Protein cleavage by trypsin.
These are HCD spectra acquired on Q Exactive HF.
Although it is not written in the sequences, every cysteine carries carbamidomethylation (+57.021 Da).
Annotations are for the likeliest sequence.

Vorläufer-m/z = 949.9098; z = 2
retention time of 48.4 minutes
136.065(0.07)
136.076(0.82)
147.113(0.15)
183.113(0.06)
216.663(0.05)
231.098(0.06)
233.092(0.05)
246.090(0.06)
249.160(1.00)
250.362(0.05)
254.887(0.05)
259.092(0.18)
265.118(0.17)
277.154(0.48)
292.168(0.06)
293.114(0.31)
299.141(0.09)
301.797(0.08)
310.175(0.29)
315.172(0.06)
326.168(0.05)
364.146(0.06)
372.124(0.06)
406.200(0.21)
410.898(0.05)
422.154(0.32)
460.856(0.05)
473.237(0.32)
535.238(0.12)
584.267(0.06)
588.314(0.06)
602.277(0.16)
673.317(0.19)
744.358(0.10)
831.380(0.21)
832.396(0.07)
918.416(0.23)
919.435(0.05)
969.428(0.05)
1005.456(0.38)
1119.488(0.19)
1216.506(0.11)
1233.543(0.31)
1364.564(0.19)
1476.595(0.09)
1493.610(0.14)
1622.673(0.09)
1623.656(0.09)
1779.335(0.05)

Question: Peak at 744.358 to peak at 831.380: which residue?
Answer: Here the gap is 87.022, a match for serine (S) with its residue mass of 87.032.

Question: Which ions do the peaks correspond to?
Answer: 147.113 (y1 +K) | 310.175 (y2 +Y) | 473.237 (y3 +Y) | 602.277 (y4 +E) | 673.317 (y5 +A) | 744.358 (y6 +A) | 831.380 (y7 +S) | 918.416 (y8 +S) | 1005.456 (y9 +S) | 1119.488 (y10 +N) | 1233.543 (y11 +N) | 1364.564 (y12 +M) | 1493.610 (y13 +E) | 1622.673 (y14 +E) | 277.154 (b2 +IY) | 406.200 (b3 +E) | 535.238 (b4 +E) | 584.267 (y4-H2O) | 1216.506 (y11-NH3) | 1476.595 (y13-NH3) | 249.160 (a2) | 231.098 (int(EE-CO)) | 246.090 (int(MN)) | 259.092 (int(EE)) | 265.118 (int(YE-CO)) | 293.114 (int(YE)) | 422.154 (int(YEE)) | 136.076 (imm(Y))

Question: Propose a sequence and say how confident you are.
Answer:
* IYEEMNNSSSAAEYYK, secure, 99%

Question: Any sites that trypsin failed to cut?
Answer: No.

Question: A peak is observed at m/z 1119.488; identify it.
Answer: m/z 1119.488 is identified as y10, representing the last 10 residues (NSSSAAEYYK), charge 1+.